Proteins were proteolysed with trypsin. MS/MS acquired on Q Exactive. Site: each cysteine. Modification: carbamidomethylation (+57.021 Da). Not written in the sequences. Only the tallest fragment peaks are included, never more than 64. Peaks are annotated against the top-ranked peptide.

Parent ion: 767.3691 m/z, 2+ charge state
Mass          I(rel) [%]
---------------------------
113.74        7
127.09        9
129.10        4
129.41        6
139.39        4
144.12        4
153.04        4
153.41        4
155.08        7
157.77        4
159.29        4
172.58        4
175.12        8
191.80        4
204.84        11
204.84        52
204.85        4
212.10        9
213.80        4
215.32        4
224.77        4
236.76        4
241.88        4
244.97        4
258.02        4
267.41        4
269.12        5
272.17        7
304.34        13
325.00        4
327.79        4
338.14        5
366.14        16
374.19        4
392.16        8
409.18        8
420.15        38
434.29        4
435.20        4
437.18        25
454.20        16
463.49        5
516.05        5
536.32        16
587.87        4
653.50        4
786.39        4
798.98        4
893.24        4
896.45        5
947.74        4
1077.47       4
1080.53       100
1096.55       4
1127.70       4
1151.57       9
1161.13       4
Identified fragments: 175.12 (y1), 536.32 (y4), 896.45 (y8), 1080.53 (y10), 1151.57 (y11), 155.08 (b2), 269.12 (b3), 454.20 (b5), 366.14 (b4-NH3), 437.18 (b5-NH3), 127.09 (a2), 212.10 (int(PN))
Best candidate: GPNNAPSSSADTFLR, 0.99
PTMs: none
Monoisotopic mass: 1532.7219 Da
Error: +1.1 ppm
Bonds covered: 7 of 14
Observed mass: 1532.724 Da